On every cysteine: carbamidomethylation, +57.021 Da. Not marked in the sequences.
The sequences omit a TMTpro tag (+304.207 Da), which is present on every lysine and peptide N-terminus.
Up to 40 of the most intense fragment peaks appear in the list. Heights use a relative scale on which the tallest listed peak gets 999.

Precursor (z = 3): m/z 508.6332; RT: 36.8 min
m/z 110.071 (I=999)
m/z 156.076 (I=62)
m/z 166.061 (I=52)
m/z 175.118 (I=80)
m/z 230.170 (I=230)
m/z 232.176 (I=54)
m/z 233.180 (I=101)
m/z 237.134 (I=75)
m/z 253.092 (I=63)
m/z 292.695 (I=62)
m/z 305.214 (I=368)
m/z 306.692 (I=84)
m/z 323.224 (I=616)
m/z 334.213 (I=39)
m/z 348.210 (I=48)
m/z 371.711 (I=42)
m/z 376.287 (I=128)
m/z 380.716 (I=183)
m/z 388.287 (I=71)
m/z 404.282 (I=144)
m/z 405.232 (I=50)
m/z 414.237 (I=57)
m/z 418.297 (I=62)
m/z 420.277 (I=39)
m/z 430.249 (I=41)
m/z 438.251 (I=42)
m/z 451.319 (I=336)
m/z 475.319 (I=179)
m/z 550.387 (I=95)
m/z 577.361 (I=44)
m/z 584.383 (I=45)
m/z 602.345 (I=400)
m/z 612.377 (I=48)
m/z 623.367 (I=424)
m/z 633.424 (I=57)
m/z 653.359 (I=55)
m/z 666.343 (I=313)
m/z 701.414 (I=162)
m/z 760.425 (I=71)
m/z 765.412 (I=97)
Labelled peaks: 451.319 is y1, 550.387 is y2, 418.297 is b1, 475.319 is b2, 612.377 is b3, 306.692 is b3++, 414.237 is b5++, 633.424 is y3-CH4SO, 348.210 is b4-H2O++, 405.232 is b5-H2O++, 584.383 is a3, 110.071 is immonium H, 305.214 is tag ion
Hits:
1) IGHTNM[Oxidation]VK: 99%
Mods: oxidation on M6 | Bonds covered: 6 of 7 | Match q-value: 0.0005 | Organism: Homo sapiens | Precursor neutral mass: 1522.878 Da | Order not shown by the fragments: T4-N5
Likely co-fragmented peptide: VM[Oxidation]DVHDGK, 3+, precursor 508.95. Ions: 623.367 is y3, 666.343 is b3, 760.425 is y4, 765.412 is b4

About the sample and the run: The analysed material came from Homo sapiens. The proteins underwent trypsin digestion. Fragmentation: HCD; instrument: Orbitrap Exploris 480.